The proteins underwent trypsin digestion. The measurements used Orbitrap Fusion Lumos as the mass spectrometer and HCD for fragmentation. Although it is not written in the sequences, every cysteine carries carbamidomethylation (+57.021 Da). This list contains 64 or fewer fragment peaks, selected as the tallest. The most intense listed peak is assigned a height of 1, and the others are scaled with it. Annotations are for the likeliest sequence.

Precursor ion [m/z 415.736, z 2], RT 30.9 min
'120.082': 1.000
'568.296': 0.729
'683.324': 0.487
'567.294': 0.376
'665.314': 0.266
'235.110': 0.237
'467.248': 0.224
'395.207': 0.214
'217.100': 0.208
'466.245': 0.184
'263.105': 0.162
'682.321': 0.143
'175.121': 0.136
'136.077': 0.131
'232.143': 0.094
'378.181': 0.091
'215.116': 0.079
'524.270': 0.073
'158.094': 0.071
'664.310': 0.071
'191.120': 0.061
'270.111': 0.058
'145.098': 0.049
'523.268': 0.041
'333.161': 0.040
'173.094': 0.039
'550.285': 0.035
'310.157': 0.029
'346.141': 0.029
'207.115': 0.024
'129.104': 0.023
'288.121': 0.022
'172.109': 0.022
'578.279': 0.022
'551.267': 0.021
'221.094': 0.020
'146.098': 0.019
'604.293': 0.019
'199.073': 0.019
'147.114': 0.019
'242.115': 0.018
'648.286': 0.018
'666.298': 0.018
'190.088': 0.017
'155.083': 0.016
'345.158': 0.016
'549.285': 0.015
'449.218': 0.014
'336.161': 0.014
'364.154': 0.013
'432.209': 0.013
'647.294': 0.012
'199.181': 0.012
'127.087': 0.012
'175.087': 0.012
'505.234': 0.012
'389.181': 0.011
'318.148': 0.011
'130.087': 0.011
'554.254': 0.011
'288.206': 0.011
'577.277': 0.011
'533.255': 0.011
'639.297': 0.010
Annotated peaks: y1 +K 147.114, y4 +DEN 505.234, y5 +V 604.293, y1-H2O 129.104, y1-NH3 130.087, a2 199.181
Sequence: LLVDENK
Estimated probability: 0.90
Modified residues: none
Elemental formula: C36H63N9O13
Precursor neutral mass: 829.457 Da